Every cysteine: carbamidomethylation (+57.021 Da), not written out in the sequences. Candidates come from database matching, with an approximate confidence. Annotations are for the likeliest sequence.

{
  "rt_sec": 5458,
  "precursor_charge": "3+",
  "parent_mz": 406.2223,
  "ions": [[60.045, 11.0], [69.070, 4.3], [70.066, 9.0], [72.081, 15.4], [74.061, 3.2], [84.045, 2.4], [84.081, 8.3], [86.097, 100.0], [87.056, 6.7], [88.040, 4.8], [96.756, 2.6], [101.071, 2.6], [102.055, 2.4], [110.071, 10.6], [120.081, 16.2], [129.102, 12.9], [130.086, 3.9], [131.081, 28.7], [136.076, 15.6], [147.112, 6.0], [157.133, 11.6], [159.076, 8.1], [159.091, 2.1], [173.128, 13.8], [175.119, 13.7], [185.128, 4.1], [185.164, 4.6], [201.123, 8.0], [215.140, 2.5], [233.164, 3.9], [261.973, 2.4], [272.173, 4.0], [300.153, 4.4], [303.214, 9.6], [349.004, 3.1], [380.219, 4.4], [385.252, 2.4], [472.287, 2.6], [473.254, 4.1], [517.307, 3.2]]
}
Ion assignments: 60.045 [a1], 72.081 [imm V], 84.045 [imm E-H2O], 84.081 [imm K-NH3], 86.097 [imm L/I], 88.040 [imm D], 102.055 [imm E], 131.081 [a2], 157.133 [int. AI-CO], 159.076 [b2], 175.119 [y1], 185.128 [int. AI], 300.153 [int. IAD], 303.214 [y2], 380.219 [y6^2+], 473.254 [y8^2+], 517.307 [y4]
Plausible peptides:
#1 SAIADIEVDKR	near certain, 99%
PTMs: none | Calculated monoisotopic mass: 1215.6459 Da | Bond coverage: 6 of 10 | Protein: valine--tRNA ligase (TRIADDRAFT_21001, B3RP34) | Location: 284-294 | Observed mass: 1215.645 Da | Residues whose order the peaks leave open: S1-A2, A4-D5, I6-E7, V8-D9

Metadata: The sample comes from Trichoplax sp. H2. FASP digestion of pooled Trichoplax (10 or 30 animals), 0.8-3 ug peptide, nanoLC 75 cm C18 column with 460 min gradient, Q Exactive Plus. Sample details: material: whole animals. Protein digestion was performed with trypsin. The technique used to fragment the peptides was HCD.